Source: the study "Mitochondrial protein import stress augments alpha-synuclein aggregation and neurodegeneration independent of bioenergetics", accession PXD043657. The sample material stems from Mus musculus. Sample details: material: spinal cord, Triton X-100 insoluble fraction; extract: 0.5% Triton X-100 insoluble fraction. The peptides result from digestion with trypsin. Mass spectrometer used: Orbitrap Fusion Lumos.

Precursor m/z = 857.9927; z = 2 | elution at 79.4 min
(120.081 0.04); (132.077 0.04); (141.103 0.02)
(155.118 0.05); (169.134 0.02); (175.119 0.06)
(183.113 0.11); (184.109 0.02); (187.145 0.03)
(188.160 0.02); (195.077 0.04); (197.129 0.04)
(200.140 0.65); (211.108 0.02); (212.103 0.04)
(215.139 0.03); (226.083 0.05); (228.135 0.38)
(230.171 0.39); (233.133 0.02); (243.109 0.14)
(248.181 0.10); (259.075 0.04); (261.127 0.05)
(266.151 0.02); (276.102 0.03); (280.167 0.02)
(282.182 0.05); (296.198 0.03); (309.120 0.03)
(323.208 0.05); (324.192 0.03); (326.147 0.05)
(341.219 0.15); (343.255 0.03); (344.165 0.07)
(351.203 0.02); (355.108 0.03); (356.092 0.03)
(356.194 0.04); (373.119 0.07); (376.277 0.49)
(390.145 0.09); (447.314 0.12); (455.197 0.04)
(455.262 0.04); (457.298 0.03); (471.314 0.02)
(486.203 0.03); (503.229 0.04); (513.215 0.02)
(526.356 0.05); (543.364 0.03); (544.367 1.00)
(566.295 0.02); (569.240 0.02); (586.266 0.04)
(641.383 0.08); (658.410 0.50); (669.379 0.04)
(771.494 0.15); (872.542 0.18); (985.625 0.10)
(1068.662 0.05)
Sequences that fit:
- NLINQM[Oxidation]LTINPAK[TMT6plex] | 0.99
Mods: oxidation on M6 and a TMT 6/10/11-plex tag on K13
Precursor error: +3.4 ppm
Explained intensity: 79%
Bond coverage: 10 of 12
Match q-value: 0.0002
Peak labels:
(120.081 0.04) = unknown; (132.077 0.04) = unknown; (141.103 0.02) = unknown
(155.118 0.05) = unknown; (169.134 0.02) = unknown; (175.119 0.06) = unknown
(183.113 0.11) = unknown; (184.109 0.02) = int(NP-CO); (187.145 0.03) = int(LT-CO)
(188.160 0.02) = unknown; (195.077 0.04) = unknown; (197.129 0.04) = int(LT-H2O)
(200.140 0.65) = a2; (211.108 0.02) = b2-NH3; (212.103 0.04) = int(NP)
(215.139 0.03) = int(LT); (226.083 0.05) = unknown; (228.135 0.38) = b2
(230.171 0.39) = cleaved tag; (233.133 0.02) = int(M[Oxidation]L-CO); (243.109 0.14) = int(NQ)
(248.181 0.10) = unknown; (259.075 0.04) = unknown; (261.127 0.05) = int(M[Oxidation]L)
(266.151 0.02) = unknown; (276.102 0.03) = int(QM[Oxidation]); (280.167 0.02) = unknown
(282.182 0.05) = unknown; (296.198 0.03) = unknown; (309.120 0.03) = unknown
(323.208 0.05) = b3-H2O; (324.192 0.03) = b3-NH3; (326.147 0.05) = unknown
(341.219 0.15) = b3; (343.255 0.03) = unknown; (344.165 0.07) = unknown
(351.203 0.02) = unknown; (355.108 0.03) = unknown; (356.092 0.03) = unknown
(356.194 0.04) = int(INQ); (373.119 0.07) = unknown; (376.277 0.49) = y1
(390.145 0.09) = int(NQM[Oxidation]); (447.314 0.12) = y2; (455.197 0.04) = unknown
(455.262 0.04) = b4; (457.298 0.03) = unknown; (471.314 0.02) = unknown
(486.203 0.03) = unknown; (503.229 0.04) = int(INQM[Oxidation]); (513.215 0.02) = unknown
(526.356 0.05) = y3-H2O; (543.364 0.03) = unknown; (544.367 1.00) = y3
(566.295 0.02) = b5-NH3; (569.240 0.02) = unknown; (586.266 0.04) = unknown
(641.383 0.08) = y4-NH3; (658.410 0.50) = y4; (669.379 0.04) = unknown
(771.494 0.15) = y5; (872.542 0.18) = y6; (985.625 0.10) = y7
(1068.662 0.05) = y8-CH4SO